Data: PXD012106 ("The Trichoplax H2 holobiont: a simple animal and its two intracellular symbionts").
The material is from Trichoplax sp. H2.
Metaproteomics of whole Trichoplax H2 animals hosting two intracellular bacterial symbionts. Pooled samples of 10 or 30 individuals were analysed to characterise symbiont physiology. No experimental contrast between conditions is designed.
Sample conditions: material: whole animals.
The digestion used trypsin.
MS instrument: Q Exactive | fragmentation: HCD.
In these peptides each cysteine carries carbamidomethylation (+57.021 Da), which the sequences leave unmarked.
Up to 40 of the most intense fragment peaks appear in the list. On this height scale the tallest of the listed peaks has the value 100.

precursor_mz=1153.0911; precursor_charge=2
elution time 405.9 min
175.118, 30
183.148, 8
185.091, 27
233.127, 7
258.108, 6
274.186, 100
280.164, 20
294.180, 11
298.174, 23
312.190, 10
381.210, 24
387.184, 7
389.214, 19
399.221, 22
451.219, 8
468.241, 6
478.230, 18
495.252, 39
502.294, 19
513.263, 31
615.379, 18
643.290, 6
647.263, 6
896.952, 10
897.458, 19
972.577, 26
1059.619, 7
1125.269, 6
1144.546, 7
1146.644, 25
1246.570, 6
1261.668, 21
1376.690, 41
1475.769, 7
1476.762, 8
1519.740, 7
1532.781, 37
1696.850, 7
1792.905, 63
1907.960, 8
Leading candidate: SPITNPYGVDDSSPFLLLDVR 0.99
Modified residues: none
Mass error: +1.7 ppm
Bonds covered: 16 of 20
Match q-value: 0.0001
Protein: Rhodanese domain-containing protein (TRIADDRAFT_55455, B3RUY2)
Measured neutral mass: 2304.168 Da
Ions assigned:
175.118, 30 = y1
183.148, 8 = ?
185.091, 27 = b2
233.127, 7 = ?
258.108, 6 = ?
274.186, 100 = y2
280.164, 20 = b3-H2O
294.180, 11 = int. PIT-H2O
298.174, 23 = b3
312.190, 10 = int. PIT
381.210, 24 = b4-H2O
387.184, 7 = ?
389.214, 19 = y3
399.221, 22 = b4
451.219, 8 = ?
468.241, 6 = ?
478.230, 18 = ?
495.252, 39 = b5-H2O
502.294, 19 = y4
513.263, 31 = b5
615.379, 18 = y5
643.290, 6 = ?
647.263, 6 = int. PYGVDD
896.952, 10 = y16++
897.458, 19 = y16++ 13C
972.577, 26 = y8
1059.619, 7 = y9
1125.269, 6 = ?
1144.546, 7 = ?
1146.644, 25 = y10
1246.570, 6 = ?
1261.668, 21 = y11
1376.690, 41 = y12
1475.769, 7 = y13
1476.762, 8 = y13 13C
1519.740, 7 = ?
1532.781, 37 = y14
1696.850, 7 = ?
1792.905, 63 = y16
1907.960, 8 = ?